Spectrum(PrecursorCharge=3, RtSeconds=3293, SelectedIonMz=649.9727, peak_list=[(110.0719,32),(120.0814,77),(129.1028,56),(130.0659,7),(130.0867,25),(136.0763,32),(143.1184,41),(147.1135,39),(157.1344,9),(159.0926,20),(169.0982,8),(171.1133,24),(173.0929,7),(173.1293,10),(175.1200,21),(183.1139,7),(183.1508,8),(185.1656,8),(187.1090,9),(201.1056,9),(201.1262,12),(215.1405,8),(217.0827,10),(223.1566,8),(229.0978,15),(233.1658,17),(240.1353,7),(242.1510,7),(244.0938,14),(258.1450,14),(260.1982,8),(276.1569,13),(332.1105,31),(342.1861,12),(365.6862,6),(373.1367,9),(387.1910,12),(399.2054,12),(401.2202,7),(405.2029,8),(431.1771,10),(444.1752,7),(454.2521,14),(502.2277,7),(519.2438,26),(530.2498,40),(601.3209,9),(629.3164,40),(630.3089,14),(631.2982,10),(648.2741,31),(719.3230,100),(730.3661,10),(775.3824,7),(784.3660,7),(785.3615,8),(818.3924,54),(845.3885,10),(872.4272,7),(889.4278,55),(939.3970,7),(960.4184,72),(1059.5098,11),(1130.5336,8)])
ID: PMLGMVTDDAVVAENEEK (95%)
Error: -0.1 ppm
Intensity explained: 62%
Bonds covered: 14 of 17
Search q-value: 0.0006
Measured neutral mass: 1946.896 Da
Labelled peaks:
mz,ion
129.1028,y1-H2O
130.0659,y2-NH3^2+
130.0867,y1-NH3
143.1184,int LG-CO
147.1135,y1
171.1133,int LG
173.1293,int VT-CO
183.1139,int VT-H2O
201.1056,a2
201.1262,int VT
217.0827,int TD
229.0978,b2
244.0938,int EN
258.1450,y2-H2O
276.1569,y2
332.1105,int TDD
342.1861,b3
373.1367,int ENE
387.1910,y3-H2O
399.2054,b4
401.2202,int LGMV
405.2029,y3
431.1771,int VTDD
444.1752,int AENE
519.2438,y4
530.2498,b5
601.3209,a6
629.3164,b6
719.3230,y6
730.3661,b7
818.3924,y7
845.3885,b8
960.4184,b9
1130.5336,b11

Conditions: The protein sample was treated with trypsin for digestion. The fragments were produced by HCD.